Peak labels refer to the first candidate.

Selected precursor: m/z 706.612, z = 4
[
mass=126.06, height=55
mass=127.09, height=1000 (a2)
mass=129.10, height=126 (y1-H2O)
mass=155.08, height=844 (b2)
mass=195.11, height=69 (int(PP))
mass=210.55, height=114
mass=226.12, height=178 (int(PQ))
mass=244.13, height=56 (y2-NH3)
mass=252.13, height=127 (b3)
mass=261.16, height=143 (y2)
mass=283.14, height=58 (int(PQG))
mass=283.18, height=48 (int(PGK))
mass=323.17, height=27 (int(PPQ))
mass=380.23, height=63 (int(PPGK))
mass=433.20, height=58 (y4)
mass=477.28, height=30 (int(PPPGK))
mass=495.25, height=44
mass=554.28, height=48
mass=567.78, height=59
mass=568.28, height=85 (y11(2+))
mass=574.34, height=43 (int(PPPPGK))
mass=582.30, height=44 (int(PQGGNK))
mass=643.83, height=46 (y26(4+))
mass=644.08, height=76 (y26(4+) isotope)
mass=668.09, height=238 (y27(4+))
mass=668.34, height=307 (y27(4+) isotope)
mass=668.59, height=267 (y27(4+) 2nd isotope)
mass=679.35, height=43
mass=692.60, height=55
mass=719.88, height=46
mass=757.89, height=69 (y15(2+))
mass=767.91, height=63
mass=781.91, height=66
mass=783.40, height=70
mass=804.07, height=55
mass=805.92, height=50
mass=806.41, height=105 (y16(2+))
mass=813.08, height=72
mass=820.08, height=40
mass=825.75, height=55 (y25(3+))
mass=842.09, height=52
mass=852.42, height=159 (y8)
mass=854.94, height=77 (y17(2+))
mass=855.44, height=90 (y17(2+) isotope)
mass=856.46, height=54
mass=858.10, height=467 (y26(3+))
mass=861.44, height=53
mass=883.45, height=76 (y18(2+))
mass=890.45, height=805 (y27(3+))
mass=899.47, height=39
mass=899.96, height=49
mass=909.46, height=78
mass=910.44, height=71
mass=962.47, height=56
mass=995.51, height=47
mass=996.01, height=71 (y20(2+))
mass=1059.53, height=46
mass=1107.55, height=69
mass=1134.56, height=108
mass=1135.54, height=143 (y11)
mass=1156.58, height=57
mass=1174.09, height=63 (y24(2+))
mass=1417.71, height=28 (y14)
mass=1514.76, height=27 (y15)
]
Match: GPPPQGGNKPQGPPPPGKPQ[+0.9840]GPPPQGDNK (prob. 0.98)
Chemical formula: C124H191N37O39; Share of listed intensity explained: 79%; Protein: Basic salivary proline-rich protein 2 (PRB2, P02812); Taxon: Homo sapiens; Residues whose order the peaks leave open: G1-P2, G6-K9, P10-Q11, P16-K18, P19-G21, P22-Q25, G26-D27, N28-K29

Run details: Organism: Homo sapiens. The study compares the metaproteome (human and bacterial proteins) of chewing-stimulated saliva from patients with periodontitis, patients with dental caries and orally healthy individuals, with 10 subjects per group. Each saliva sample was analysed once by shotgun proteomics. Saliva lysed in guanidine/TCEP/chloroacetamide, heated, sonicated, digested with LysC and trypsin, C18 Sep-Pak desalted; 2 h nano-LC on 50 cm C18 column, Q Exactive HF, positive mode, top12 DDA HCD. Recorded for this sample: material: stimulated saliva; extract: LysC and trypsin digest; method: nano-LC C18 reversed phase, Q Exactive HF, top12 DDA HCD. Fragmentation was carried out by HCD.